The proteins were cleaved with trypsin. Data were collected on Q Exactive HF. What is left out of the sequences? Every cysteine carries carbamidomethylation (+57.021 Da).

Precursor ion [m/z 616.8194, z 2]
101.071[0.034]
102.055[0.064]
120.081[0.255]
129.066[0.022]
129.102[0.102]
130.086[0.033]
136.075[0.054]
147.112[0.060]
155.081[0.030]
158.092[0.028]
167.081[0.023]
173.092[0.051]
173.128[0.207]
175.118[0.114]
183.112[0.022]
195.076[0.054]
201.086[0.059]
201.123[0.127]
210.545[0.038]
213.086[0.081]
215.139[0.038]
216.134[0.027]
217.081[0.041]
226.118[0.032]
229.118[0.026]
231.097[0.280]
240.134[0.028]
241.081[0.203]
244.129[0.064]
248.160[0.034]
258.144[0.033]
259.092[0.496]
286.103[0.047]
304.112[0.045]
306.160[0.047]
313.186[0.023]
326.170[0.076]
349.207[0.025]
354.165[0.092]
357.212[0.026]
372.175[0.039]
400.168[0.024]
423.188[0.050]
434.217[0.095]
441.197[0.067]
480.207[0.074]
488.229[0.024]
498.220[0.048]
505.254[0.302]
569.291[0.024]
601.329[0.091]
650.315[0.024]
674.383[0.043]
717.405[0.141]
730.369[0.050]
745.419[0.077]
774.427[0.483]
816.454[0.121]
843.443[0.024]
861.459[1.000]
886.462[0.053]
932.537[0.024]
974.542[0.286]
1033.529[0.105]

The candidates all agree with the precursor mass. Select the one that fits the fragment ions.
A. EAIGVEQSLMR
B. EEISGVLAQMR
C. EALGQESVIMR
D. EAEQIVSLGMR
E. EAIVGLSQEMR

The answer is B. Series b and y, matched ions: 3 for A, 10 for B, 3 for C, 3 for D and 3 for E.

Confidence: near certain, 99%
Peak identities: [(175.118, "y1"), (306.160, "y2"), (434.217, "y3"), (505.254, "y4"), (717.405, "y6"), (774.427, "y7"), (861.459, "y8"), (974.542, "y9"), (259.092, "b2"), (372.175, "b3"), (158.092, "y1-NH3"), (488.229, "y4-NH3"), (843.443, "y8-H2O"), (241.081, "b2-H2O"), (354.165, "b3-H2O"), (441.197, "b4-H2O"), (498.220, "b5-H2O"), (102.055, "a1"), (231.097, "a2"), (173.128, "internal IS-CO"), (183.112, "internal IS-H2O"), (201.123, "internal IS"), (226.118, "internal SGV-H2O"), (240.134, "internal ISG-H2O"), (244.129, "internal SGV"), (258.144, "internal ISG"), (313.186, "internal LAQ"), (357.212, "internal ISGV"), (101.071, "Imm-Q")]